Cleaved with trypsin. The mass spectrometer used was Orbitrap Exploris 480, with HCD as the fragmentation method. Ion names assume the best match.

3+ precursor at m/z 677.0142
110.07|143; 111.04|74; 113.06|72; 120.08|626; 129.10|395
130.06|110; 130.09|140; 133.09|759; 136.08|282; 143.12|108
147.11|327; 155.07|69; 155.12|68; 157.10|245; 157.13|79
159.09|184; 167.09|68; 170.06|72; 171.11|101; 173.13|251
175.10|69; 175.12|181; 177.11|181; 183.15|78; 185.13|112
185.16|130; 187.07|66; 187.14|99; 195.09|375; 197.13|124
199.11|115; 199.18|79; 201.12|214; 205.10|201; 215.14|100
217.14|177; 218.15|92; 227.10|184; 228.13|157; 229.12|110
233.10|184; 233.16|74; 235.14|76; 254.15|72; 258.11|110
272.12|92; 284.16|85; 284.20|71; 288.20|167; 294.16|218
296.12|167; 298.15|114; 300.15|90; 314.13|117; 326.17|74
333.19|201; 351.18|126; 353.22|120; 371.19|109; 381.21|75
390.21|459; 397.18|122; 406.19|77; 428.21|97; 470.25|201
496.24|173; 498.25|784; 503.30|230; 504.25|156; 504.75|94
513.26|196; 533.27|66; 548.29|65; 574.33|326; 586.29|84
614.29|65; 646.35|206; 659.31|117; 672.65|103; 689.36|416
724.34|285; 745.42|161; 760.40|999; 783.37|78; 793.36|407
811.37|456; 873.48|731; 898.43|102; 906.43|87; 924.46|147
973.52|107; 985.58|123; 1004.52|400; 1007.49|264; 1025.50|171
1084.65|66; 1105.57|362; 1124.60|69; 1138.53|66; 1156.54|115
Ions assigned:
147.11	y1 +K
333.19	y2 +W
390.21	y3 +G
503.30	y4 +L
574.33	y5 +A
689.36	y6 +D
760.40	y7 +A
873.48	y8 +I
1004.52	y9 +M
1105.57	y10 +T
195.09	b2 +GH
294.16	b3 +V
351.18	b4 +G
498.25	b5 +F
298.15	b6++ +P
724.34	b7 +E
811.37	b8 +S
406.19	b8++
924.46	b9 +I
1025.50	b10 +T
513.26	b10++
1156.54	b11 +M
129.10	y1-H2O
130.09	y1-NH3
793.36	b8-H2O
397.18	b8-H2O++
1007.49	b10-H2O
504.25	b10-H2O++
1138.53	b11-H2O
167.09	a2
470.25	a5
143.12	internal LG-CO
157.10	internal VG
157.13	internal IA-CO
171.11	internal LG
173.13	internal SI-CO
185.13	internal IA
187.07	internal AD
187.14	internal IT-CO
197.13	internal IT-H2O
199.11	internal PE-CO
201.12	internal SI
205.10	internal TM-CO
215.14	internal IT
227.10	internal PE
233.10	internal TM
258.11	internal ADA
296.12	internal PES-H2O
300.15	internal IAD
314.13	internal PES
371.19	internal IADA
659.31	internal PESITM
110.07	immonium H
120.08	immonium F
159.09	immonium W
Top candidate: GHVGFPESITMIADALGWK [0.99]
Calculated monoisotopic mass: 2028.0139 Da; Precursor mass error: +3.4 ppm; Intensity explained: 71%; Cleavages seen: 17 of 18; Precursor neutral mass: 2028.021 Da; Order not fixed by the main ion series: G1-H2